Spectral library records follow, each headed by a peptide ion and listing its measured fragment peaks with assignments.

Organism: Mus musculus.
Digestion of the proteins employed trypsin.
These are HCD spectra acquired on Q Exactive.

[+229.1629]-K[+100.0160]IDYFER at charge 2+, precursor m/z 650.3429
pk 102.0555 6 = immonium E
pk 103.0547 2
pk 110.0718 41
pk 112.0876 10 = immonium R-NH3
pk 115.0871 5
pk 116.0711 17
pk 120.0812 46 = immonium F
pk 136.0760 37 = immonium Y
pk 153.0775 3
pk 157.1087 5 = y1-H2O
pk 158.0927 15 = y1-NH3
pk 158.1177 3
pk 172.0719 2
pk 173.1500 3
pk 175.1193 88 = y1
pk 186.0765 2
pk 186.1533 3
pk 188.1598 7
pk 226.1190 7
pk 229.1191 3 = internal ID
pk 230.1706 75 = cleaved tag
pk 244.1289 3
pk 249.1238 7 = internal FE-CO
pk 251.1143 4
pk 252.0985 6
pk 269.1247 13
pk 277.1186 7 = internal FE
pk 279.0979 3 = internal DY
pk 283.1446 15
pk 287.1357 10 = y2-NH3
pk 288.2038 3
pk 304.1613 5 = y2
pk 313.2437 5
pk 359.0294 5
pk 376.2759 24
pk 416.1929 3
pk 430.2867 6 = a1
pk 434.2040 8 = y3-NH3
pk 451.2305 2 = y3
pk 458.2509 3
pk 458.2818 45 = b1
pk 471.3158 2
pk 545.3130 6
pk 562.3558 13
pk 571.3669 13 = b2
pk 586.3771 22
pk 597.2678 6 = y4-NH3
pk 600.3353 16
pk 614.2941 100 = y4
pk 686.3931 93 = b3
pk 821.4581 3 = a4
pk 849.4566 16 = b4
pk 852.4465 2
pk 968.5257 3 = a5
pk 996.5226 6 = b5
pk 1041.5374 2
pk 1042.5398 3
pk 1070.5170 2
pk 1124.5222 2
pk 1125.5380 7
pk 1127.5383 3
pk 1141.5503 9
pk 1142.5505 12
pk 1144.5640 16
How sure: 0.90

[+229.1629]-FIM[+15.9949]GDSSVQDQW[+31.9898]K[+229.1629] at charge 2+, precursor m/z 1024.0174
pk 103.6971 1
pk 117.4169 1
pk 173.1501 2
pk 175.1566 2
pk 176.1600 4
pk 186.1530 5
pk 188.1602 8
pk 230.1706 100 = cleaved tag
pk 230.1825 1
pk 248.1820 1
pk 256.2700 1
pk 273.2125 2
pk 315.2587 1
pk 330.4543 1
pk 343.2553 2
pk 349.2443 26 = a1
pk 376.2759 18 = y1
pk 377.2392 48 = b1
pk 378.1351 1
pk 378.6081 1
pk 384.1568 1
pk 462.3290 21 = a2
pk 463.1718 1
pk 463.2656 1
pk 487.1857 1
pk 490.3228 16 = b2
pk 531.5555 1
pk 573.3593 8 = b3-CH4SO
pk 577.3185 11 = y2-NH3
pk 594.3452 5 = y2
pk 594.7561 2
pk 633.3745 1
pk 673.4199 1
pk 705.3777 6 = y3-NH3
pk 713.2201 1
pk 722.4041 16 = y3
pk 745.4090 18 = b5-CH4SO
pk 809.4051 2 = b5
pk 833.9115 1
pk 837.4286 2 = y4
pk 839.4381 1
pk 875.1641 1
pk 919.0211 1
pk 919.4653 2
pk 948.4691 2 = y5-NH3
pk 965.4849 5 = y5
pk 975.9086 1
pk 983.4713 1 = b7
pk 992.0173 11 = precursor-CH4SO++
pk 1018.5469 2 = b8-CH4SO
pk 1033.2869 1
pk 1064.5671 2 = y6
pk 1074.1746 1
pk 1238.6191 2 = y8
pk 1239.6226 2 = y8 isotope
pk 1261.6300 2 = b10-CH4SO
pk 1275.6986 1
pk 1304.6365 2
pk 1411.6722 2
pk 1419.0875 1
pk 1493.7087 2 = y11-CH4SO
pk 1497.8889 1
pk 1509.3650 1
pk 1825.8708 1
How sure: 0.90

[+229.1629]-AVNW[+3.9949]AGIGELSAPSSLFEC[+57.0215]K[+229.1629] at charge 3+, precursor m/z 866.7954
pk 102.0556 10 = immonium E
pk 120.0812 16 = immonium F
pk 141.0660 9 = internal SA-H2O
pk 143.1181 16 = internal GI-CO
pk 157.0974 14 = internal PS-CO
pk 159.0767 8 = internal SA
pk 167.0818 20 = internal PS-H2O
pk 170.0448 10
pk 171.1131 17 = internal GI
pk 174.0553 11
pk 175.1194 10
pk 183.1132 10 = internal LS-H2O
pk 185.0924 19 = internal PS
pk 187.0717 45 = internal GE
pk 197.1285 12
pk 201.1234 8 = internal LS
pk 225.1237 10 = internal EL-H2O
pk 230.1705 72 = cleaved tag
pk 236.1032 14
pk 243.1341 11 = internal EL
pk 254.1139 39 = internal PSS-H2O
pk 254.1500 11
pk 255.1344 8
pk 272.1242 19 = internal PSS
pk 273.2128 8 = a1
pk 277.1184 8 = internal FE
pk 300.1558 22 = internal IGE
pk 301.2077 34 = b1
pk 352.7005 8
pk 367.1980 15
pk 369.1946 13
pk 372.2809 8 = a2
pk 376.2762 54 = y1
pk 377.7263 14
pk 385.7059 8
pk 400.2762 38 = b2
pk 413.2450 17
pk 416.7305 9
pk 450.2691 30
pk 459.2736 8
pk 473.3288 13
pk 487.7867 8
pk 492.7778 41
pk 513.3366 15
pk 514.3191 65 = b3
pk 531.3461 100
pk 536.3074 76 = y2
pk 557.2966 12
pk 599.3136 8
pk 647.3398 11 = y3-H2O
pk 665.3497 56 = y3
pk 704.3936 36 = b4
pk 715.9100 8
pk 775.4297 42 = b5
pk 812.4182 57 = y4
pk 832.4523 66 = b6
pk 868.4743 8
pk 917.5414 11 = a7
pk 925.5025 12 = y5
pk 945.5369 26 = b7
pk 1002.5594 8 = b8
pk 1012.5384 12 = y6
pk 1131.5989 11 = b9
pk 1196.6205 29 = y8
How sure: 0.90

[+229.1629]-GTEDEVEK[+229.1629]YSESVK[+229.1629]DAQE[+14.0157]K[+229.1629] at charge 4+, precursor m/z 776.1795
pk 110.0716 75
pk 120.0809 14
pk 176.1597 9
pk 186.1528 5
pk 188.1597 8
pk 230.1700 100 = cleaved tag
pk 239.1136 7
pk 253.0928 18
pk 273.2119 6
pk 345.1970 18
pk 354.1409 6
pk 376.2754 65 = y1
pk 489.3595 35
pk 517.2811 7 = b3
pk 519.3339 11 = y2
pk 552.7551 6
pk 561.2603 9
pk 572.3968 64
pk 579.1786 6
pk 596.2047 7
pk 607.2921 65
pk 618.7717 28
pk 632.3066 29 = b4
pk 636.3942 10 = y7-H2O++
pk 673.8633 6 = b8++
pk 675.7936 10
pk 685.4802 31
pk 687.9178 5
pk 688.4233 6
pk 697.4067 6
pk 704.4142 14
pk 704.7488 23
pk 708.3401 6
pk 718.4292 24 = y4
pk 724.3035 5
pk 732.8127 6
pk 736.3343 41
pk 749.4790 5
pk 761.3506 7 = b5
pk 781.8156 15
pk 790.3287 21
pk 790.8280 24
pk 794.7595 9
pk 795.0928 15
pk 800.5070 11
pk 823.7985 8
pk 833.4552 7 = y5
pk 855.4068 10
pk 863.4283 5 = b11++
pk 863.9326 6 = b11++ isotope
pk 883.4027 38
pk 914.5497 9
pk 940.4219 13
pk 956.4479 7
pk 957.8469 7
pk 966.4392 25
pk 975.8523 5
pk 977.5518 8
pk 979.0596 8
pk 981.5256 18
pk 984.4501 28
pk 989.4622 21 = b7
pk 1028.5948 10
pk 1143.6202 8
How sure: 0.90